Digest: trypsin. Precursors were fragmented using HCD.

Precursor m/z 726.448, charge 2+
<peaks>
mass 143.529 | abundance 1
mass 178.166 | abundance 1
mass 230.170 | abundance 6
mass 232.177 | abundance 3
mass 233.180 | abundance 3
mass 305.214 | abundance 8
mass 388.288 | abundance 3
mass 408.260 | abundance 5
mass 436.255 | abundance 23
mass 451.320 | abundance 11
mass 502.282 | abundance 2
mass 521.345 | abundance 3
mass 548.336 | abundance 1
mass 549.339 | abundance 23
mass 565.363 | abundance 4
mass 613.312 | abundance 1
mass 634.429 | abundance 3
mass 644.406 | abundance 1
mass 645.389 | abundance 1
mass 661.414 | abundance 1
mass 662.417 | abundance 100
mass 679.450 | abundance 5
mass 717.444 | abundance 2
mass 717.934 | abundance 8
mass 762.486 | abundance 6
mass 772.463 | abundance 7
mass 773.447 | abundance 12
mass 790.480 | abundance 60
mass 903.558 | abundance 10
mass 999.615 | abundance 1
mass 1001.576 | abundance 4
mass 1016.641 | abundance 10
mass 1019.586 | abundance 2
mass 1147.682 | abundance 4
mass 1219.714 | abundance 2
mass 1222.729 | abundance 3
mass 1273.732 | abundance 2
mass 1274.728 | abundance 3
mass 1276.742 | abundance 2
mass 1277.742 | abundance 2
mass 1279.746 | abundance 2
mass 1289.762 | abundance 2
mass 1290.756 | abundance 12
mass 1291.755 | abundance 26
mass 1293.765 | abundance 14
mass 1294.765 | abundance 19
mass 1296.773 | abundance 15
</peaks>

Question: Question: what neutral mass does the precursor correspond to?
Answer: By the relation M = (m/z − 1.00728) × 2, M is 1450.881 Da.

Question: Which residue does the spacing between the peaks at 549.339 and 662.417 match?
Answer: For a gap of 113.078, the match is leucine or isoleucine (L/I), with residue mass 113.084.

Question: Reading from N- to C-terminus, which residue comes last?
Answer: Lysine, i.e. K.

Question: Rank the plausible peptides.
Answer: (tmtpro)-MLLQPNK(tmtpro)
ID confidence: very strong, 99%
Other contenders: n/a

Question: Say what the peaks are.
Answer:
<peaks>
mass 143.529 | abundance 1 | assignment none
mass 178.166 | abundance 1 | assignment none
mass 230.170 | abundance 6 | assignment none
mass 232.177 | abundance 3 | assignment none
mass 233.180 | abundance 3 | assignment none
mass 305.214 | abundance 8 | assignment intact tag
mass 388.288 | abundance 3 | assignment none
mass 408.260 | abundance 5 | assignment a(1)
mass 436.255 | abundance 23 | assignment b(1)
mass 451.320 | abundance 11 | assignment y(1)
mass 502.282 | abundance 2 | assignment none
mass 521.345 | abundance 3 | assignment a(2)
mass 548.336 | abundance 1 | assignment y(2)-NH3
mass 549.339 | abundance 23 | assignment b(2)
mass 565.363 | abundance 4 | assignment y(2)
mass 613.312 | abundance 1 | assignment none
mass 634.429 | abundance 3 | assignment a(3)
mass 644.406 | abundance 1 | assignment b(3)-H2O
mass 645.389 | abundance 1 | assignment y(3)-NH3
mass 661.414 | abundance 1 | assignment none
mass 662.417 | abundance 100 | assignment b(3)
mass 679.450 | abundance 5 | assignment none
mass 717.444 | abundance 2 | assignment parent-H2O++
mass 717.934 | abundance 8 | assignment parent-NH3++
mass 762.486 | abundance 6 | assignment a(4)
mass 772.463 | abundance 7 | assignment b(4)-H2O
mass 773.447 | abundance 12 | assignment none
mass 790.480 | abundance 60 | assignment b(4)
mass 903.558 | abundance 10 | assignment y(5)
mass 999.615 | abundance 1 | assignment y(6)-NH3
mass 1001.576 | abundance 4 | assignment b(6)
mass 1016.641 | abundance 10 | assignment y(6)
mass 1019.586 | abundance 2 | assignment none
mass 1147.682 | abundance 4 | assignment none
mass 1219.714 | abundance 2 | assignment none
mass 1222.729 | abundance 3 | assignment none
mass 1273.732 | abundance 2 | assignment none
mass 1274.728 | abundance 3 | assignment none
mass 1276.742 | abundance 2 | assignment none
mass 1277.742 | abundance 2 | assignment none
mass 1279.746 | abundance 2 | assignment none
mass 1289.762 | abundance 2 | assignment none
mass 1290.756 | abundance 12 | assignment none
mass 1291.755 | abundance 26 | assignment none
mass 1293.765 | abundance 14 | assignment none
mass 1294.765 | abundance 19 | assignment none
mass 1296.773 | abundance 15 | assignment none
</peaks>

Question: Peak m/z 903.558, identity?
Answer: Peak at m/z 903.558, assigned y(5): the last 5 residues (LQPNK), charge 1+.

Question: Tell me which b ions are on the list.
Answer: b1, b2, b3, b4 and b6.

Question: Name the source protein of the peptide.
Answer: V-type proton ATPase subunit C 1 (Atp6v1c1, Q9Z1G3), residues 319 to 325.

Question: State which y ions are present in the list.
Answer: y1, y2, y5 and y6.